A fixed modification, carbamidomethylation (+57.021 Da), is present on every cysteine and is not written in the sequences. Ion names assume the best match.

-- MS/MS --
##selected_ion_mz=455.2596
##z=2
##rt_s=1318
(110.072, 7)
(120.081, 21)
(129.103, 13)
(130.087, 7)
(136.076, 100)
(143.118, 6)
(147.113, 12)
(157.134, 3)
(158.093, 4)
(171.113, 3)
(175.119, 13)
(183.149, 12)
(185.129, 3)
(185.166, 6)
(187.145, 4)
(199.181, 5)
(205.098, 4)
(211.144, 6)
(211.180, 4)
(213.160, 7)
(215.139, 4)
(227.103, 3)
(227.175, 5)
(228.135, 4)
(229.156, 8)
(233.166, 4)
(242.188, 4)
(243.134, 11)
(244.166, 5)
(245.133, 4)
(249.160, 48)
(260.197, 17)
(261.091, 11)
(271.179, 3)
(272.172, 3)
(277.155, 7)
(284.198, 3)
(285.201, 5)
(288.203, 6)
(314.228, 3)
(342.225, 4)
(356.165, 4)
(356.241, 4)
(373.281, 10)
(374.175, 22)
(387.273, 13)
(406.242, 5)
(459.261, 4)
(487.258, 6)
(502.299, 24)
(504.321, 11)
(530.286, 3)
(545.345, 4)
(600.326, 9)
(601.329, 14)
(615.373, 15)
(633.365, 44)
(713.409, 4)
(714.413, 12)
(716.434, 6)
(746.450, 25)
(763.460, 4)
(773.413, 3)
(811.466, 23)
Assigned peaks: 147.113 y1, 260.197 y2, 373.281 y3, 504.321 y4, 633.365 y5, 746.450 y6, 277.155 b2, 129.103 y1-H2O, 130.087 y1-NH3, 242.188 y2-H2O, 249.160 a2, 199.181 internal LL-CO, 215.139 internal LE-CO, 227.175 internal LL, 243.134 internal LE, 245.133 internal ML, 261.091 internal EM, 356.165 internal LEM-H2O, 374.175 internal LEM, 487.258 internal LEML, 136.076 Y immonium
Leading candidate: YLEMLLK
Assignment confidence: 99%
Formula: C43H72N8O11S | Calculated mass: 908.5041 Da | Intensity explained: 55% | Organism: Vibrio cholerae | Order not fixed by the main ion series: none

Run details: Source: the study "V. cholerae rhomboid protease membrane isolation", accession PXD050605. Biological source: Vibrio cholerae O1 biovar El Tor str. N16961. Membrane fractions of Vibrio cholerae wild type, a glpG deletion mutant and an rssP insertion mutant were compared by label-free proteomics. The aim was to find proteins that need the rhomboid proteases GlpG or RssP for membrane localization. The digestion used trypsin. The instrument was Orbitrap Fusion Lumos.